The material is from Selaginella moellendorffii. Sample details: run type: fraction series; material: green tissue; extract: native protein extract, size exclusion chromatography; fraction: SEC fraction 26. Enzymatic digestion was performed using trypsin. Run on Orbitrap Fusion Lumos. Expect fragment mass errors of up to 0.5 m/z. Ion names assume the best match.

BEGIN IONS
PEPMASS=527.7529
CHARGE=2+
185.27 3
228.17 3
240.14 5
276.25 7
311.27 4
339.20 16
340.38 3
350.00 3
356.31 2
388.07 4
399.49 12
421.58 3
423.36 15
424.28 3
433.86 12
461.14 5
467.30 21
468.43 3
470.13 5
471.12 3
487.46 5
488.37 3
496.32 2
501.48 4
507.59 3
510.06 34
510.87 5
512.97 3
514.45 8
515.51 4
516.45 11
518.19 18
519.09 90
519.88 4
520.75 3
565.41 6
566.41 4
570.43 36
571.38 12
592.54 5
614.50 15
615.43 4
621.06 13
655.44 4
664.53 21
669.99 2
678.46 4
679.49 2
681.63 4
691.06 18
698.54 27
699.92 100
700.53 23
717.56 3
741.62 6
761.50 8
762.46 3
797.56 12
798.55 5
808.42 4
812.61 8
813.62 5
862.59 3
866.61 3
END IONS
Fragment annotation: y2 at 276.25, y3 at 423.36, y4 at 570.43, y5 at 698.54, y6 at 797.56, y6++ at 399.49, b2-H2O at 240.14, b3-H2O at 339.20, b4-H2O at 467.30, b5-H2O at 614.50, b6-H2O at 761.50, b7-H2O at 862.59, precursor-H2O++ at 519.09, y3 13C at 424.28, y4 13C at 571.38, y6 13C at 798.55
Candidates, best first:
1. EQVQFM[+15.9949]TR (near certain)
Modified residues: oxidation on M6 | Chemical formula: C44H71N13O15S | Theoretical neutral mass: 1053.4913 Da | Explained intensity: 42% | Measured neutral mass: 1053.491 Da